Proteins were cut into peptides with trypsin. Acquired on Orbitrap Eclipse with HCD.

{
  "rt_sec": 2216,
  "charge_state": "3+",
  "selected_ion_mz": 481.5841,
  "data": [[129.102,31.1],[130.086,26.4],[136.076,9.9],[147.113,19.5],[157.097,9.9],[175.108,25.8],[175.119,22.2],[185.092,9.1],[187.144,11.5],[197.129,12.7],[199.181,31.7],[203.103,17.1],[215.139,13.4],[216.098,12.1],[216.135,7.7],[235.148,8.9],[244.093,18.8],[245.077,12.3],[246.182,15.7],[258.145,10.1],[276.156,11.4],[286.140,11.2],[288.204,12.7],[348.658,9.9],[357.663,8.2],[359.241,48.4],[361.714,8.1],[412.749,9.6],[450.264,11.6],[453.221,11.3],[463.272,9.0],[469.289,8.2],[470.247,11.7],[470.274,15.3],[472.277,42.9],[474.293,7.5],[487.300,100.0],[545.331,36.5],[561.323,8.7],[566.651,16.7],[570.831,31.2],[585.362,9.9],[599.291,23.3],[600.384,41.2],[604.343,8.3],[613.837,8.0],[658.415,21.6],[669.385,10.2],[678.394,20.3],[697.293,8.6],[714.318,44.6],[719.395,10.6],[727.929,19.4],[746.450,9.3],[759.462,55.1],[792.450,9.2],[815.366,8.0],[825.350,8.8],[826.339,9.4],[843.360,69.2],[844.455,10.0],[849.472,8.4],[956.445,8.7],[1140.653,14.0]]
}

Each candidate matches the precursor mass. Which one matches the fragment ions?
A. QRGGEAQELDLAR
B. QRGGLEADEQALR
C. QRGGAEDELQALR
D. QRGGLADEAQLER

C (QRGGAEDELQALR). Matched b and y ions: 4 for A, 5 for B, 12 for C and 1 for D.

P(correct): 99%
Assigned peaks:
y1 175.119
y2 288.204
b7-H2O(2+) 348.658
b7(2+) 357.663
y3 359.241
b5-NH3 453.221
y4-H2O 469.289
b5 470.247
y4-NH3 470.274
y4 487.300
b6 599.291
y5 600.384
b7-NH3 697.293
b7 714.318
a8 815.366
b8-H2O 825.350
b8-NH3 826.339
b8 843.360
y7 844.455
b9 956.445
Another precursor seems to contribute: TTTIAVEVK (2+), giving y1 147.113, b2 203.103, y2 246.182, y4 474.293, y5 545.331, y6 658.415, y7 759.462